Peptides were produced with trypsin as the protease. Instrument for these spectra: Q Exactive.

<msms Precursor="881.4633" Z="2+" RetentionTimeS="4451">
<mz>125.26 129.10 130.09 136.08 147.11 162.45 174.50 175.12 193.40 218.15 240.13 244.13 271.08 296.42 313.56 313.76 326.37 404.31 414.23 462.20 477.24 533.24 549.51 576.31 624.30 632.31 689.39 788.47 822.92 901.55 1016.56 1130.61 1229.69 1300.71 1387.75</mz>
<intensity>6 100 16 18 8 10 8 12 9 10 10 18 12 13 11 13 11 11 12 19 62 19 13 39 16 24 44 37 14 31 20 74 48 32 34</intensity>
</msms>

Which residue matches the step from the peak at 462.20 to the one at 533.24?
The difference is 71.04, which corresponds to alanine (A), residue mass 71.04.

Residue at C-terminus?
That is arginine (R).

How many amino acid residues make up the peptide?
Its length is 17 residues.

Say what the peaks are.
175.12 -> y1; 244.13 -> int DK; 462.20 -> b4; 477.24 -> y5; 533.24 -> b5; 576.31 -> y6; 632.31 -> b6; 689.39 -> y7; 788.47 -> y8; 901.55 -> y9; 1016.56 -> y10; 1130.61 -> y11; 1229.69 -> y12; 1300.71 -> y13; 1387.75 -> y14

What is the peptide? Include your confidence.
1. MDKSAVNDIVLVGGSTR | 0.99

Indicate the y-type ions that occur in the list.
y1, y5, y6, y7, y8, y9, y10, y11, y12, y13 and y14.

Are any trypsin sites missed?
1 (after K3).

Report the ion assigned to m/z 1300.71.
m/z 1300.71 is assigned as y13, that is, the last 13 residues (AVNDIVLVGGSTR), charge 1+.

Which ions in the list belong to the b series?
b4, b5 and b6.